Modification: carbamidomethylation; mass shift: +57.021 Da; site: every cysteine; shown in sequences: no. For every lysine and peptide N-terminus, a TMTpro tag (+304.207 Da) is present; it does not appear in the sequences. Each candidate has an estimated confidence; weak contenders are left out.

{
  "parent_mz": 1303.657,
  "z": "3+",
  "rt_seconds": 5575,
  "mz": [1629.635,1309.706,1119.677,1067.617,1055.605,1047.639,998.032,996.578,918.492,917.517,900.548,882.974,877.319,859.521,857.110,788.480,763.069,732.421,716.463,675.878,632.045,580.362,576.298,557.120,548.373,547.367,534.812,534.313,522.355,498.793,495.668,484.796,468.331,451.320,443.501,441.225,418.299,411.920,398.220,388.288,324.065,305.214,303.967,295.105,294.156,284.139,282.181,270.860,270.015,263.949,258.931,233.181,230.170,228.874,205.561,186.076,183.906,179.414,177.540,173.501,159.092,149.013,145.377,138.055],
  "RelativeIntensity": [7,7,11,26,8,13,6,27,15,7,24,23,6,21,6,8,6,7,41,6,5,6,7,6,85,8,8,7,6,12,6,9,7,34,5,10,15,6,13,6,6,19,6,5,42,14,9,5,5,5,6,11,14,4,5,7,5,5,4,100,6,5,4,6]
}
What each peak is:
  451.320 y1
  548.373 y2
  716.463 y4
  900.548 y6
  418.299 b1
  788.480 b4
  859.521 b5
  996.578 b6
  498.793 b6^2+
  1067.617 b7
  534.313 b7^2+
  675.878 b9^2+
  732.421 b10^2+
  882.974 b12^2+
  918.492 b13^2+
  284.139 internal PW
  159.092 imm. W
  305.214 cleaved tag
  534.812 b7^2+ isotope
Top candidate: LLEQAHAPWLWDAWGPDSPSDSSASPSPAPK (confidence 90%)
Monoisotopic mass: 3907.9666 Da | Explained intensity: 48% | Bond coverage: 13 of 30 | Protein: Centriole, cilia and spindle-associated protein (Ccsap, A0ABK0LGN9) | Taxon: Rattus norvegicus | Observed mass: 3907.949 Da | Order not shown by the fragments: L2-Q4, P8-W9, W11-D12, W14-S25, P26-S27, P28-A29

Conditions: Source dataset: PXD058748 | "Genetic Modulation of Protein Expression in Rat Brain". Sample from Rattus norvegicus. Sample conditions: material: whole brain. Digestion enzyme: trypsin. Tandem mass spectra were obtained on Orbitrap Fusion by means of HCD fragmentation.